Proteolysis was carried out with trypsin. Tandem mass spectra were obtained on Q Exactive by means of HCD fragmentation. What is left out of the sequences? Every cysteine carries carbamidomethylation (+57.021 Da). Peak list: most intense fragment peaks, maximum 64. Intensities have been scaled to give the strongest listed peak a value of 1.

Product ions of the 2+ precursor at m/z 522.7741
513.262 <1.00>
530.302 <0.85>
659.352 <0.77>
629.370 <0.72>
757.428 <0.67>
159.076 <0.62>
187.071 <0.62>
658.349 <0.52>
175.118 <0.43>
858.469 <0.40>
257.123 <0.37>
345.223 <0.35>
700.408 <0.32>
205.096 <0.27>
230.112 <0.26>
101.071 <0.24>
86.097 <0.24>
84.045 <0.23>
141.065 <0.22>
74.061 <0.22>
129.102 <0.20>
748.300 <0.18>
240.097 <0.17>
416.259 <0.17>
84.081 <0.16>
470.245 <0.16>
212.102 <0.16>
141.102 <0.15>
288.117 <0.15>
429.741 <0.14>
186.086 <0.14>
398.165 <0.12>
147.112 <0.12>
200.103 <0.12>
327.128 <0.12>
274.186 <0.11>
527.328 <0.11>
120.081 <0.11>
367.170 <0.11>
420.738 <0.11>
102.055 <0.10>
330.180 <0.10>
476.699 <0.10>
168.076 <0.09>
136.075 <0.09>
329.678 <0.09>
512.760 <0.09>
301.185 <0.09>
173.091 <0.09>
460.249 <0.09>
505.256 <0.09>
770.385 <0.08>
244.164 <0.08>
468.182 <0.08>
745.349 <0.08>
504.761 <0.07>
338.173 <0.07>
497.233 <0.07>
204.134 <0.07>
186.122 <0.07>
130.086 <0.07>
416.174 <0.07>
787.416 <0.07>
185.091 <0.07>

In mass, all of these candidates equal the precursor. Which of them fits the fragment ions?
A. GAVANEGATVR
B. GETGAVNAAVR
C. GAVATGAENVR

Candidate B: GETGAVNAAVR.

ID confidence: 0.99
Annotated peaks:
imm(T)	74.061
imm(E-H2O)	84.045
imm(E)	102.055
a_2	159.076
y_1	175.118
NA internal	186.086
b_2	187.071
TGA-H2O internal	212.102
TGA internal	230.112
NAA internal	257.123
y_2	274.186
b_3	288.117
b_4-H2O	327.128
y_3	345.223
b_5-H2O	398.165
b_5	416.174
y_4	416.259
y_9-H2O^2	420.738
y_9^2	429.741
b_6-H2O	497.233
y_5	530.302
y_6	629.370
y_7	700.408
y_8	757.428
y_9	858.469